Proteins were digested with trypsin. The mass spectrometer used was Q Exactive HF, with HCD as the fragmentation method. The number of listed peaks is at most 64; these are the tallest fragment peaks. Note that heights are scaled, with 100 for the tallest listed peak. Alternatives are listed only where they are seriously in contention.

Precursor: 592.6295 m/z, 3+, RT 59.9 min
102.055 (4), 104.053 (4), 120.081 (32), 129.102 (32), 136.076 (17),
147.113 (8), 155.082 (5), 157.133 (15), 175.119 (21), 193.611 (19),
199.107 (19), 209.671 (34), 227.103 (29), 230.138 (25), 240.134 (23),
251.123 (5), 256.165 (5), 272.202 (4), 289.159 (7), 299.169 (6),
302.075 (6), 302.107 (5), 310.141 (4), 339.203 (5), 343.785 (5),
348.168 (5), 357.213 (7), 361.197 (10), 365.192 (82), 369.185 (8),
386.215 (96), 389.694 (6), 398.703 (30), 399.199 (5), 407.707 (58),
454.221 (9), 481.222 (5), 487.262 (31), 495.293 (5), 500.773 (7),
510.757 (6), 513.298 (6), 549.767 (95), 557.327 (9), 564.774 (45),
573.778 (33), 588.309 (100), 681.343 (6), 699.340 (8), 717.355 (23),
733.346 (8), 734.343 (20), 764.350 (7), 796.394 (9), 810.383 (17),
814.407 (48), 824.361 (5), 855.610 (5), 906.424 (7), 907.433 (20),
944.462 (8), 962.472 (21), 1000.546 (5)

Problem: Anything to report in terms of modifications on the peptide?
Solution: No, there is none to report.

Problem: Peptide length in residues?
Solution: Residues: 17.

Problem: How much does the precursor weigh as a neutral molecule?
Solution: With 1.00728 as the proton mass, (m/z − 1.00728) × 3 = 1774.867 Da.

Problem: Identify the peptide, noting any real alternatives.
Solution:
  EKVGVMFGNPETTPGGR | 0.99

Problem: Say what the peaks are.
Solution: 588.309 = y6, 386.215 = y4, 407.707 = y8++, 814.407 = y8, 120.081 = immonium F, 487.262 = y5, 398.703 = y8-H2O++, 227.103 = int PE, 240.134 = b2-H2O, 717.355 = y7, 962.472 = b9, 175.119 = y1, 199.107 = b4-NH3++, 193.611 = y4++, 796.394 = y8-H2O, 369.185 = y4-NH3, 699.340 = y7-H2O, 944.462 = b9-H2O, 357.213 = b3, 289.159 = y3, 339.203 = b3-H2O, 495.293 = b5-H2O, 155.082 = int PG, 256.165 = int VGV, 104.053 = immonium M, 102.055 = a1